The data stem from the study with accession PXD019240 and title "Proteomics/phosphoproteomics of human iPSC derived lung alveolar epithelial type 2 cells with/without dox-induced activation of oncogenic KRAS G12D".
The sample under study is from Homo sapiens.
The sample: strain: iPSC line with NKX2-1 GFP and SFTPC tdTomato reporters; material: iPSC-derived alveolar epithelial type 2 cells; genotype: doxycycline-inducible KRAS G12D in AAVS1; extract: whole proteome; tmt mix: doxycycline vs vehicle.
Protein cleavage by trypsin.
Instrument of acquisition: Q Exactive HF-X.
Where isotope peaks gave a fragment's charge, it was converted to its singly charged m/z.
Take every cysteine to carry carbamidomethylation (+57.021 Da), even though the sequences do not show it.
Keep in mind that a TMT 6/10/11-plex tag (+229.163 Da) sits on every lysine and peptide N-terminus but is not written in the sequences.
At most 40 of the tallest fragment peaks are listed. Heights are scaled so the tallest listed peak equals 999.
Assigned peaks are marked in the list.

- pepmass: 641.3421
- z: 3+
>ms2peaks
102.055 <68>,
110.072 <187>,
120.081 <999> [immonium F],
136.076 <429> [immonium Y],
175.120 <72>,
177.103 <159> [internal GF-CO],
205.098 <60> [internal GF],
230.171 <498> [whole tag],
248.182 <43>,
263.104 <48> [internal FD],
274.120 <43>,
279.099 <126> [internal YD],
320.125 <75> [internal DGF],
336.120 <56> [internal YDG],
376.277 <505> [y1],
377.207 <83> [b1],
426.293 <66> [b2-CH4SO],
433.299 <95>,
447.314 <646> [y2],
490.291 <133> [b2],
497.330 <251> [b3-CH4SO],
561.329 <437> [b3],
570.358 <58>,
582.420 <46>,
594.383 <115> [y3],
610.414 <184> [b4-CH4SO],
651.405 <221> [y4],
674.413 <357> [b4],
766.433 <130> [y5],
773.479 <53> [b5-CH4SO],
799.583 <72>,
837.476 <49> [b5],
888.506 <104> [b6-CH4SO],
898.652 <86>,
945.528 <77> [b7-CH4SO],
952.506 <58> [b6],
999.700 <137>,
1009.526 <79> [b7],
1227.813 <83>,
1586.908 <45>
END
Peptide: M[+15.9949]LAIYDGFDGFAK (confidence 99%)
PTMs: oxidation on M1; Molecular formula: C84[13C]8H138N16[15N]2O24S; Monoisotopic mass: 1921.0061 Da; Matched intensity: 85%; Backbone bonds with an ion: 12 of 12; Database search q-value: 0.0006; From protein: ATP-dependent 6-phosphofructokinase, platelet type (PFKP, Q01813); Residues: 443-455; Protein's organism: Homo sapiens; Stretches of unproven order: none